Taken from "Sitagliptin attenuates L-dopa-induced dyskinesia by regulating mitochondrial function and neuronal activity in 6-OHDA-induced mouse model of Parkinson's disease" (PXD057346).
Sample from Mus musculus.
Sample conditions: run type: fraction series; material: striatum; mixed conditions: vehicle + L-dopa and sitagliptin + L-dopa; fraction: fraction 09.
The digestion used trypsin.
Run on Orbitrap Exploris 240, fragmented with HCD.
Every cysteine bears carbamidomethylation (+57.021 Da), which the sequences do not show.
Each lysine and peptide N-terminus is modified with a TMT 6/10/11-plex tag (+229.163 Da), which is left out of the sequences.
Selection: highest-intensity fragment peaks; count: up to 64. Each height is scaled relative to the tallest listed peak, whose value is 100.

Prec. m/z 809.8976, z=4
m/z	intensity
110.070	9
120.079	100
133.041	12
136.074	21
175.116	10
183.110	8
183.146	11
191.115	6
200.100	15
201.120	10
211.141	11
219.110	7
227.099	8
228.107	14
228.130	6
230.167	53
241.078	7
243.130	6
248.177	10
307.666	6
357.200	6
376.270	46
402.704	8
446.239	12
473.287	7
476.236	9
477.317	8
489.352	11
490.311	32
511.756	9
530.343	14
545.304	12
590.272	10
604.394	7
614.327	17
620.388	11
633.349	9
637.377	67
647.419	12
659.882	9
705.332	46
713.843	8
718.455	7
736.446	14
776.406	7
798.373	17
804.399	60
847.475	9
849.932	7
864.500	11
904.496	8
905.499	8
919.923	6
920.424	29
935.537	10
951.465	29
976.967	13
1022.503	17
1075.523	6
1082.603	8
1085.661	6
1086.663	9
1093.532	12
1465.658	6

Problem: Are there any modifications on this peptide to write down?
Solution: Yes. Modification entry: oxidation on M15.

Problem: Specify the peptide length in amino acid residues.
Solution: The peptide has 24 residues.

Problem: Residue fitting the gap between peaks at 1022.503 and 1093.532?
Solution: The two peaks differ by 71.029; this matches alanine (A), residue mass 71.037.

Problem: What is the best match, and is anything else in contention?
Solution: TDVCVFAAQEDLETM[+15.9949]QAFAQVFNK (99%)

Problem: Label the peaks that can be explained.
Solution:
376.27,y1
490.31,y2
637.38,y3
736.45,y4
864.50,y5
935.54,y6
1082.60,y7
446.24,b2
545.30,b3
705.33,b4
804.40,b5
951.47,b6
1022.50,b7
1093.53,b8
1465.66,b11
473.29,y2-NH3
847.48,y5-NH3
1075.52,b8-H2O
776.41,a5
191.12,internal-FA-CO
200.10,internal-AQ
219.11,internal-FA
228.13,internal-QV
243.13,internal-LE
120.08,F immonium
133.04,C(cam) immonium
230.17,whole tag

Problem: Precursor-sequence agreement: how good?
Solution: The m/z calculates to 809.9057, so the error is -10.0 ppm.

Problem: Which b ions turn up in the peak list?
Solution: b2, b3, b4, b5, b6, b7, b8 and b11.

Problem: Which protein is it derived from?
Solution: eIF5-mimic protein 2 (Bzw1, Q9CQC6), residues 93 to 116.

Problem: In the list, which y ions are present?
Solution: y1, y2, y3, y4, y5, y6 and y7.